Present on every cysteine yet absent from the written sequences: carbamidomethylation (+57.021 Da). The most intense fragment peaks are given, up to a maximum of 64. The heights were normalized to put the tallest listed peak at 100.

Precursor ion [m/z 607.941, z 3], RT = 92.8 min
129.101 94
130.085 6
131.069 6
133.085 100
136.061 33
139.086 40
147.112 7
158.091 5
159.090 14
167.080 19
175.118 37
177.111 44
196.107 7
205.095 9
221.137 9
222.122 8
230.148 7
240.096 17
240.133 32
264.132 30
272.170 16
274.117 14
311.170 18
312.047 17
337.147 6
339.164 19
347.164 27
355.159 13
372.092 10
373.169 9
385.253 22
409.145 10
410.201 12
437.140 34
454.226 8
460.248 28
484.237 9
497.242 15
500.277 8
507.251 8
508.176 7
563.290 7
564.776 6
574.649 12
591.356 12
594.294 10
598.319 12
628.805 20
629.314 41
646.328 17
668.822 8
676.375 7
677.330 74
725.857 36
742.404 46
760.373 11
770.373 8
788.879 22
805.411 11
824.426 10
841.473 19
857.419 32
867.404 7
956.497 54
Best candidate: FGS(+79.97)PPQRDPNWIGDR
How sure: almost certain
PTMs: phosphorylation on S3
Formula: C77H113N24O26P
Bonds covered: 11 of 14
Protein's organism: Rattus norvegicus
Order not fixed by the main ion series: F1-G2, R7-D8, G13-D14
Peaks accounted for: 175.118 [y1], 347.164 [y3], 460.248 [y4], 646.328 [y5], 760.373 [y6], 857.419 [y7], 564.776 [y9^2], 628.805 [y10^2], 677.330 [y11^2], 725.857 [y12^2], 484.237 [y12^3], 205.095 [b2], 372.092 [b3], 158.091 [y1-NH3], 668.822 [y11-NH3^2], 788.879 [y14-H3PO4^2], 274.117 [b3-H3PO4], 867.404 [b8-H3PO4], 497.242 [internal PQRD], 594.294 [internal PPQRD], 159.090 [W immonium]

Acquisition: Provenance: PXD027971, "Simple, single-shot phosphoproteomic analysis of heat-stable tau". Organisms in this study: Macaca mulatta and Rattus norvegicus. Peptides were produced with trypsin as the protease. MS instrument: Q Exactive.